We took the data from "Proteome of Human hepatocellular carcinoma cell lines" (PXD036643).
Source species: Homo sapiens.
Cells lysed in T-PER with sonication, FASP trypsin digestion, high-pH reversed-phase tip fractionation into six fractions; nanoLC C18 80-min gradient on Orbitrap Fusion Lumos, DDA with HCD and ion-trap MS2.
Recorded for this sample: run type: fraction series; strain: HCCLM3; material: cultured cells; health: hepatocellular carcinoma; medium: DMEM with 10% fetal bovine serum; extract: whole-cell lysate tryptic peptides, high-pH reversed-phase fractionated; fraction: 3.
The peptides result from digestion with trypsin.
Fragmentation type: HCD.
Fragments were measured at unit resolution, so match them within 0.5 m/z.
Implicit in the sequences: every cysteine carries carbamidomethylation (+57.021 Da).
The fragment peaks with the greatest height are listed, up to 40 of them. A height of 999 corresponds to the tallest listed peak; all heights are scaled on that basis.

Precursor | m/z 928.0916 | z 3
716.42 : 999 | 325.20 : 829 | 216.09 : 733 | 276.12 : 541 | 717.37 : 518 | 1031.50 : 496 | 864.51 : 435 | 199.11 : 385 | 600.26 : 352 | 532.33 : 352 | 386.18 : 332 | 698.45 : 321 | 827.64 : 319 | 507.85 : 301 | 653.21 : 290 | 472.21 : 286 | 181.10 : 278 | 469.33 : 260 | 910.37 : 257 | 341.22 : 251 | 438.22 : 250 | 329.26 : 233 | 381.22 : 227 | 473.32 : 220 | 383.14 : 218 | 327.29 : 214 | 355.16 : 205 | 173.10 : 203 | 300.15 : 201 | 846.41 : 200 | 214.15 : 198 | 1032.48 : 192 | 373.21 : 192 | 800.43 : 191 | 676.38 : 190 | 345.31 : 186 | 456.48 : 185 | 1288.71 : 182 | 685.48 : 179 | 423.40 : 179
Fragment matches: [(532.33, "y4"), (716.42, "y6 +PS"), (423.40, "y7^2+ +E"), (1031.50, "y9 +SV"), (1288.71, "y12 +TGV"), (216.09, "b2 +SQ"), (199.11, "b2-NH3"), (300.15, "b3-NH3"), (717.37, "y6 iso1")]
Peptide matches:
1. SQTDTEGNVTAESSSTGVSVEPSHFTK (0.90)
Elemental formula: C114H180N32O49
Calculated mass: 2781.2577 Da
Source protein: Neuron navigator 2 (NAV2, Q8IVL1)
Protein positions: 702-728
Order not shown by the fragments: S1-Q2, T3-S15, T16-V18, S19-V20, P22-S23, H24-K27